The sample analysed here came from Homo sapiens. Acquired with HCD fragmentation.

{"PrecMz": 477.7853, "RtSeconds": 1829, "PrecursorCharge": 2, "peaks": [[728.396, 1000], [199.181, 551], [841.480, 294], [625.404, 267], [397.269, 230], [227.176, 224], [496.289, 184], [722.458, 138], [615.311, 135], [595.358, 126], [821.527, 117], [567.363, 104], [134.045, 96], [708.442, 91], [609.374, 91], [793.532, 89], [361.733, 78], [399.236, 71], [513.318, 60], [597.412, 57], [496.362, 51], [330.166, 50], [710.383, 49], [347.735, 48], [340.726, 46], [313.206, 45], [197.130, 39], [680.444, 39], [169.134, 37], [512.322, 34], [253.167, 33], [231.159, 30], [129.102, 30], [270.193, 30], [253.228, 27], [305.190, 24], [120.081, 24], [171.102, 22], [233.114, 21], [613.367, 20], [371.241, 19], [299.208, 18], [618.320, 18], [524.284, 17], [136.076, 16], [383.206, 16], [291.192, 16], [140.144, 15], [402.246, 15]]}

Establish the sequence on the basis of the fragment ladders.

At charge 2+, a precursor m/z of 477.7853 gives a neutral mass of 953.556 Da.

y series | from C-terminus | start H2O + H+ (19.018):
y1 134.045: +115.027 = D
y2 233.114: +99.069 = V
y3 330.166: +97.052 = P
y5 615.311: +285.145 = a gap that could be E + R, or V + W
y6 728.396: +113.085 = L/I
y7 841.480: +113.084 = L/I
From the end of the y ladder to the whole peptide (MH+): 113.08 = L/I

In the b series, reading runs from the N-terminus and begins at a proton (1.007):
b2 227.176: +226.169 = maybe L/I + L/I
b4 496.362: +269.186 = a gap that could be L/I + R
b5 625.404: +129.042 = E
b6 722.458: +97.054 = P
b7 821.527: +99.069 = V
Remainder from the last b ion to MH+ minus water: 115.03 = D

Joining the ladders at b 496.362 and y 615.311: 156.10 = R

It matches LLLREPVD, which is 953.555 Da by calculation. Note that the steps do not separate L from I.

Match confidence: 99%
What each peak is: y1 = 134.045 | y2 = 233.114 | y3 = 330.166 | y5 = 615.311 | y6 = 728.396 | y7 = 841.480 | b2 = 227.176 | b4 = 496.362 | b5 = 625.404 | b5++ = 313.206 | b6 = 722.458 | b6++ = 361.733 | b7 = 821.527 | y6-H2O = 710.383 | a2 = 199.181 | a5 = 597.412 | a7 = 793.532 | int. PV-CO = 169.134 | int. PV = 197.130 | int. LR = 270.193 | int. REP = 383.206 | int. LRE = 399.236 | int. LREP = 496.289 | int. LLRE = 512.322